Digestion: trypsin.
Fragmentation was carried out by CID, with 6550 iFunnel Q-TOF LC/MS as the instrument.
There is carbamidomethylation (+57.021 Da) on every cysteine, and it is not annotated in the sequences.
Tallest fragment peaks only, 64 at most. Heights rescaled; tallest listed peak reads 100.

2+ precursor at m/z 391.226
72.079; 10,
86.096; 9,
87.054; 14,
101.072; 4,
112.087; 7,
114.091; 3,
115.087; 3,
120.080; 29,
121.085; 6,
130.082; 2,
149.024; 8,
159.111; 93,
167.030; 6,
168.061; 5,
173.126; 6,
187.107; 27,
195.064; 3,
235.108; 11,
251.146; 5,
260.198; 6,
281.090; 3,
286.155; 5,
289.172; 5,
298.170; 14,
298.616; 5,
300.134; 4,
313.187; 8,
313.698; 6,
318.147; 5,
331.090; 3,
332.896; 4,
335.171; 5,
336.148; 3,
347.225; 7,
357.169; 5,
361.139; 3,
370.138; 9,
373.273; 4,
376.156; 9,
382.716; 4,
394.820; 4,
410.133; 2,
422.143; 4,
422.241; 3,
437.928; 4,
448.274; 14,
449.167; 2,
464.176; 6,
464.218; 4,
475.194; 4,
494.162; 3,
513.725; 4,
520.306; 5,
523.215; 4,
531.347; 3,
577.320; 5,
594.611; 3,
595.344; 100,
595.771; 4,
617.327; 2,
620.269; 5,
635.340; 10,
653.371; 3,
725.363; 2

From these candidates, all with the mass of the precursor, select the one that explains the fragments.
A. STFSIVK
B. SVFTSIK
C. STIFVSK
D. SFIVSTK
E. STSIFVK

B, which is SVFTSIK. b and y ions that find a matching peak: 1 for A, 7 for B, 1 for C, 2 for D and 1 for E.

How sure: 90%
Ion assignments: 72.079 [V immonium] | 86.096 [L/I immonium] | 120.080 [F immonium] | 121.085 [F immonium isotope] | 159.111 [a2] | 187.107 [b2] | 260.198 [y2] | 289.172 [y5-H2O++] | 298.170 [y5++] | 347.225 [y3] | 382.716 [parent-NH3++] | 448.274 [y4] | 595.344 [y5] | 617.327 [b6-H2O] | 635.340 [b6]